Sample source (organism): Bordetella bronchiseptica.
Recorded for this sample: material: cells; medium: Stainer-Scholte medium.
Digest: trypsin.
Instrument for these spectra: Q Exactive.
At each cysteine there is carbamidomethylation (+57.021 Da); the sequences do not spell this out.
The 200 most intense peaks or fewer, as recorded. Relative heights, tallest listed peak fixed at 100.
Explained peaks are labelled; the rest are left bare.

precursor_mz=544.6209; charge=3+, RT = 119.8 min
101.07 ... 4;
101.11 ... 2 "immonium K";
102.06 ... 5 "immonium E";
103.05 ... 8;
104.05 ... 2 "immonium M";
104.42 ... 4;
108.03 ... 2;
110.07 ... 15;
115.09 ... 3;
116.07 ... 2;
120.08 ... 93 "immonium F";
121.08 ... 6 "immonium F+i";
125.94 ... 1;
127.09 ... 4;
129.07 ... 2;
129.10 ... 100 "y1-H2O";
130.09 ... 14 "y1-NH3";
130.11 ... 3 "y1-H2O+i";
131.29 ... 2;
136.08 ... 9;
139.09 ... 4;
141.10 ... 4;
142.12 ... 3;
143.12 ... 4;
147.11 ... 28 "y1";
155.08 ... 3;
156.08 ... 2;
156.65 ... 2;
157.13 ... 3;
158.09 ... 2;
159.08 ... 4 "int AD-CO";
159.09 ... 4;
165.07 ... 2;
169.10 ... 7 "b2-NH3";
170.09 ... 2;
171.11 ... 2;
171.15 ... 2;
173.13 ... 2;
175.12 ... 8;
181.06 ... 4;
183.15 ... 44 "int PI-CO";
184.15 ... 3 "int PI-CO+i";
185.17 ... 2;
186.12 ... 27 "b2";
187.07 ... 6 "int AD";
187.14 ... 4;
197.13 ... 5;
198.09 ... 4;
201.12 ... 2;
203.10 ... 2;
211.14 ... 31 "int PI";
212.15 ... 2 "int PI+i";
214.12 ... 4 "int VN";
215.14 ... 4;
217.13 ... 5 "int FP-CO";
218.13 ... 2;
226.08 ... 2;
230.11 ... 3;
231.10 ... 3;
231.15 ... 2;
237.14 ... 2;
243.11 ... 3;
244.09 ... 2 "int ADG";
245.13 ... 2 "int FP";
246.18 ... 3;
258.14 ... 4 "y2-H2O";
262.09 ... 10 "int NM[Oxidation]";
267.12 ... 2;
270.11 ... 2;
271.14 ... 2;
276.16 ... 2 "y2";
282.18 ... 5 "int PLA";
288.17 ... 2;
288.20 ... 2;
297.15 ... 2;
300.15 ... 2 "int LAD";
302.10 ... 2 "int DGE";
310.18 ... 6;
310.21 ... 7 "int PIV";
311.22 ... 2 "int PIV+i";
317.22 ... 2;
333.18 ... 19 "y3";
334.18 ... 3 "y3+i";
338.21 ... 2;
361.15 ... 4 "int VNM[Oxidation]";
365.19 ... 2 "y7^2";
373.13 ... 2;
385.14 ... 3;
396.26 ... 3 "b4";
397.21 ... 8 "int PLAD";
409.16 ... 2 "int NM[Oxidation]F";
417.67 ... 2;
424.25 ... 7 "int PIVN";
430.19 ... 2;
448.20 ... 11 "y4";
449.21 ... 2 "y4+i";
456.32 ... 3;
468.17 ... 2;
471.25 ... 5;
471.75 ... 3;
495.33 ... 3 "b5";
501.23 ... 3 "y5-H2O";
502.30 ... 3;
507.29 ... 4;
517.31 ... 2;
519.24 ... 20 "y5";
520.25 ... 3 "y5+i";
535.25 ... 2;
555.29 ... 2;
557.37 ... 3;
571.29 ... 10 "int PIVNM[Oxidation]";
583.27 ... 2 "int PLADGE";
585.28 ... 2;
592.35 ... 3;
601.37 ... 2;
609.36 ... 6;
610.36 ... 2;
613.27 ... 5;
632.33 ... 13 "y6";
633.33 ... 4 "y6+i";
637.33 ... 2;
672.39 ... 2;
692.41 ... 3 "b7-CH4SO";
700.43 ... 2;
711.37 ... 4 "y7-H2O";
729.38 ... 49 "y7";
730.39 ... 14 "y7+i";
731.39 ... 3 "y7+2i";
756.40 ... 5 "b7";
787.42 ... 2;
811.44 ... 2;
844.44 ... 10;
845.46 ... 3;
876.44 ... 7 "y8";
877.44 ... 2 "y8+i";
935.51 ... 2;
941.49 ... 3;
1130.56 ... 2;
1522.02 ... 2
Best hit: GKPIVNM[Oxidation]FPLADGEK (very strong)
Mass error: +1.2 ppm
Bonds covered: 11 of 14
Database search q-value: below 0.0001
Species: Bordetella bronchiseptica
Measured neutral mass: 1630.841 Da